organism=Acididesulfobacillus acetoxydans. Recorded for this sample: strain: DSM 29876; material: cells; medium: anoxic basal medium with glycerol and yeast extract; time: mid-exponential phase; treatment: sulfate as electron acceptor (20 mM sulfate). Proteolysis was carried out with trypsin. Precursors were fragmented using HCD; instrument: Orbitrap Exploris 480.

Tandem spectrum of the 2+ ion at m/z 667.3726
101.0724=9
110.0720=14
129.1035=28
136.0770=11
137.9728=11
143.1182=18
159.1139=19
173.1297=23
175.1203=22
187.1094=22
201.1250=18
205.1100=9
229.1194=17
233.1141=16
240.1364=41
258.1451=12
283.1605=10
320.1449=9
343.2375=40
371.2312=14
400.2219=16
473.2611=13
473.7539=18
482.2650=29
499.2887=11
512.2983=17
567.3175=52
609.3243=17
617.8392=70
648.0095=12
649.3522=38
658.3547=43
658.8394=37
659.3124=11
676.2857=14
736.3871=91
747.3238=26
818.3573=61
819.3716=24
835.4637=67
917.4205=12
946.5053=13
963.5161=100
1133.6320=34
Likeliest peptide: VTGIQVSHSHIR 0.99
Modified residues: none
Elemental formula: C57H96N20O17
Calculated mass: 1332.7262 Da
Protein match: Large ribosomal subunit protein bL28 (rpmB, A0A8S0Y022)
Protein's organism: Acididesulfobacillus acetoxydans
Precursor neutral mass: 1332.731 Da
Termini: one end was not made by the enzyme
Order taken from the database: S9-I11
Fragment matches:
963.5161 → y8
736.3871 → y6
617.8392 → y11 2+
835.4637 → y7
567.3175 → y10 2+
240.1364 → b3-H2O
343.2375 → a4
649.3522 → y5
1133.6320 → y10
482.2650 → y8 2+
173.1297 → a2
187.1094 → int. VS
175.1203 → y1
159.1139 → int. VS-CO
201.1250 → b2
473.7539 → y8-NH3 2+
609.3243 → y11-NH3 2+
512.2983 → y4
400.2219 → int. TGIQ
371.2312 → b4
110.0720 → imm H
946.5053 → y8-NH3
473.2611 → y8-H2O 2+
258.1451 → b3
499.2887 → b5
101.0724 → imm Q